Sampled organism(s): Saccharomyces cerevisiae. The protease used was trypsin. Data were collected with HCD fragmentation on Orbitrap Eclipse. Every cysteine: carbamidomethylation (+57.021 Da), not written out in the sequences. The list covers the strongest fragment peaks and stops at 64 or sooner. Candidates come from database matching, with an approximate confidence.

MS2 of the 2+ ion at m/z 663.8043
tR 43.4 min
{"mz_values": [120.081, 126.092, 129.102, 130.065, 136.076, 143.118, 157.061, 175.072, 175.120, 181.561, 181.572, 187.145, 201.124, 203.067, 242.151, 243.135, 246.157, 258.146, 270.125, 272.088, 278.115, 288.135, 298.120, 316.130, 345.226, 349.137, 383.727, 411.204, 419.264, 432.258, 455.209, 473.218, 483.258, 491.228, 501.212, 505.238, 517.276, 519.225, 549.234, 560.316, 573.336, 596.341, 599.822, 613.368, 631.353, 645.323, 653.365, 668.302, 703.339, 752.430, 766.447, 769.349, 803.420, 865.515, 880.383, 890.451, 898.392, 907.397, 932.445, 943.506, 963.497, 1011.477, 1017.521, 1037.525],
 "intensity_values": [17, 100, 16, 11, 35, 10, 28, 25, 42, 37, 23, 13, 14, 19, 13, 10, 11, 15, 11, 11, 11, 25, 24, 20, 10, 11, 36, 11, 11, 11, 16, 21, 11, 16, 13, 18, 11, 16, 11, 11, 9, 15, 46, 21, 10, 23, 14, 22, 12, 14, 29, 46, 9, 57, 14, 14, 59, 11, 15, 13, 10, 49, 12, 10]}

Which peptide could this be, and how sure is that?
#1 EWLETYSENR [0.99]

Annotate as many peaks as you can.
[(898.392, "y7"), (1011.477, "y8"), (769.349, "y6"), (175.120, "y1"), (136.076, "imm. Y"), (288.135, "a2"), (298.120, "b2-18"), (668.302, "y5"), (316.130, "b2"), (505.238, "y4"), (880.383, "y7-18"), (411.204, "b3-18")]